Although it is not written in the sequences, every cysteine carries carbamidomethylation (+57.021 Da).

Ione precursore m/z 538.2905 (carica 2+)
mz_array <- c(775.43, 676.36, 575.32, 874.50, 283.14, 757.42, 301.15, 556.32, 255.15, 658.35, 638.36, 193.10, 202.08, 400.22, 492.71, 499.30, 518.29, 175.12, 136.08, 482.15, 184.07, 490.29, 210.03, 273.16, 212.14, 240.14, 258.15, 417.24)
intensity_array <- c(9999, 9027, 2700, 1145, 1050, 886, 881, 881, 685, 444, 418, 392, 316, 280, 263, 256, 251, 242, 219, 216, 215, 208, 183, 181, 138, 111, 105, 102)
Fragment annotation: y1 at 175.12; y3 at 417.24; y4 at 518.29; y5 at 575.32; y6 at 676.36; y7 at 775.43; y8 at 874.50; b2 at 202.08; b3 at 301.15; b4 at 400.22; y6-H2O at 658.35; y7-H2O at 757.42; b2-H2O at 184.07; b3-H2O at 283.14; a3 at 273.16; VTG-H2O internal at 240.14; VTG internal at 258.15
Suggested sequence: [Carbamyl]-GTVVTGTLER (prob. 85%)
Chemical formula: C44H78N14O17; Calculated mass: 1074.5669 Da; Mass error: -0.5 ppm; Explained intensity: 88%; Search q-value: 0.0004; Protein match: Elongation factor Tu, mitochondrial (TUFM, P49411); Neutral mass: 1074.566 Da; Order not shown by the fragments: G1-T2, L8-E9

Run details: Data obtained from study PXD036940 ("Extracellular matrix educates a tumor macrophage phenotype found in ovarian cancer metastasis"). This one is from Homo sapiens. Recorded for this sample: clinical group: ovarian cancer metastasis; extract: ECM enrichment, urea solubilization, trypsin digest. Digest: trypsin. Instrument | Q Exactive.